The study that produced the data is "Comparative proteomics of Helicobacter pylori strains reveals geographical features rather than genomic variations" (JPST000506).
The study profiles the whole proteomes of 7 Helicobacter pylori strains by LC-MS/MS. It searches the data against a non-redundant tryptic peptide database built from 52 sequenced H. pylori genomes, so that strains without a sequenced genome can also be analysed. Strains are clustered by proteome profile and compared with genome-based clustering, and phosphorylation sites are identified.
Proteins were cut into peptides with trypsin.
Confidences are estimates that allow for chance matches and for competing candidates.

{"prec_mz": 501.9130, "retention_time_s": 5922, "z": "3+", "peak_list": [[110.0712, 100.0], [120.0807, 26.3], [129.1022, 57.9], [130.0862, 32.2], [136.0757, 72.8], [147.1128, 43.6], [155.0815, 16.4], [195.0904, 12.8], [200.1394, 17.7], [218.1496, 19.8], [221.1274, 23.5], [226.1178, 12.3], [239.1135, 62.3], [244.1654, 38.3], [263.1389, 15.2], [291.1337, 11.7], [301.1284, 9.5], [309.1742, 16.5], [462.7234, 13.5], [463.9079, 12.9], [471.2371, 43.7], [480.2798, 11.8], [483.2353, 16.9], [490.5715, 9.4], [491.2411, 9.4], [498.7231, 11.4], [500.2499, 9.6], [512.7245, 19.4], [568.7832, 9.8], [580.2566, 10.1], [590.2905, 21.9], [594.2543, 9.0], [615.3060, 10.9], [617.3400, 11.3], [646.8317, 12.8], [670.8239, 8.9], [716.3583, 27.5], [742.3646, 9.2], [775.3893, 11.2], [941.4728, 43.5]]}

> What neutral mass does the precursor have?
Neutral mass: 1502.717 Da; formula: (m/z − 1.00728) × 3.

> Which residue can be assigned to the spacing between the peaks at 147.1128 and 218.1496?
Peak-to-peak difference 71.0368; matches alanine (A), residue mass 71.0371.

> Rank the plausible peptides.
YGFHGTSHHYVAK
Estimated confidence: 0.90

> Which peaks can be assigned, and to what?
H immonium (110.0712), F immonium (120.0807), y1-H2O (129.1022), y1-NH3 (130.0862), Y immonium (136.0757), y1 (147.1128), y2-H2O (200.1394), y2 (218.1496), internal YV (263.1389), internal HY (301.1284), y5++ (309.1742), internal HYVA (471.2371), y4 (480.2798), y9++ (500.2499), b9++ (512.7245), y10++ (568.7832), b10++ (594.2543), y5 (617.3400), y12++ (670.8239)

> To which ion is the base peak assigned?
m/z: 110.0712 | Ion: H immonium | Description: the immonium ion of histidine

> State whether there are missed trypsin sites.
Count: 0.

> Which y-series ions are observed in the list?
y1, y2, y4, y5, y9, y10 and y12.

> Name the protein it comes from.
Acetate kinase (ackA, Q9ZKU5, Helicobacter pylori), residues 178 to 190.